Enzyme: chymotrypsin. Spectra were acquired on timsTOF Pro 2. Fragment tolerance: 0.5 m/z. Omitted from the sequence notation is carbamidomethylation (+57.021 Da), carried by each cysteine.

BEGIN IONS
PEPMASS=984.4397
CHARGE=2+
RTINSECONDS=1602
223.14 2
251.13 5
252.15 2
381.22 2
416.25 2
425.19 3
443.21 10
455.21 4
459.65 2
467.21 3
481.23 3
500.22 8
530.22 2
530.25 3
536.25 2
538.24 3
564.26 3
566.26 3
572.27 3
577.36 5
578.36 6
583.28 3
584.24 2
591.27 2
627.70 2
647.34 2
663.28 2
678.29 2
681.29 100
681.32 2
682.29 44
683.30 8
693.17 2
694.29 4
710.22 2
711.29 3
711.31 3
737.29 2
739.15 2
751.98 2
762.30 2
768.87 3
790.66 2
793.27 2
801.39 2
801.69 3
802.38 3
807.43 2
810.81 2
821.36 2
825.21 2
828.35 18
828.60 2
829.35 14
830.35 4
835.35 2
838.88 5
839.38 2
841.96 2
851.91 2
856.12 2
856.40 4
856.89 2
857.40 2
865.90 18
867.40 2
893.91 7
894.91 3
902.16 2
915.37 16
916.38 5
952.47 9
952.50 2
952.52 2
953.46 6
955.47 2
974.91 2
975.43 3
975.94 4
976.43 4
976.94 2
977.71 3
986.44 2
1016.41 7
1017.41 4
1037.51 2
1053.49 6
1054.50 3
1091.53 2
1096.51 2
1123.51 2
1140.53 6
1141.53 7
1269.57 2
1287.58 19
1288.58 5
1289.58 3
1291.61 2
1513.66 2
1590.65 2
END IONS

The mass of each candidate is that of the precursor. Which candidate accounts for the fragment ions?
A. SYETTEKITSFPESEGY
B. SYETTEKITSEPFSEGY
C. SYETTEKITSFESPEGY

A, i.e. SYETTEKITSFPESEGY. b and y ion matches: 18 for A, 15 for B and 15 for C.

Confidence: confident
Peak labels:
- 223.14: a2
- 251.13: b2
- 455.21: y4
- 481.23: b4
- 564.26: b5-H2O
- 566.26: y5-H2O
- 584.24: y5
- 681.29: y6
- 711.31: b6
- 821.36: b7-H2O
- 828.35: y7
- 839.38: b7
- 915.37: y8
- 916.38: y8 13C
- 952.47: b8
- 975.43: parent-H2O 2+
- 1016.41: y9
- 1017.41: y9 13C
- 1053.49: b9
- 1054.50: b9 13C
- 1123.51: b10-NH3
- 1140.53: b10
- 1269.57: b11-H2O
- 1287.58: b11
- 1288.58: b11 13C
- 1513.66: b13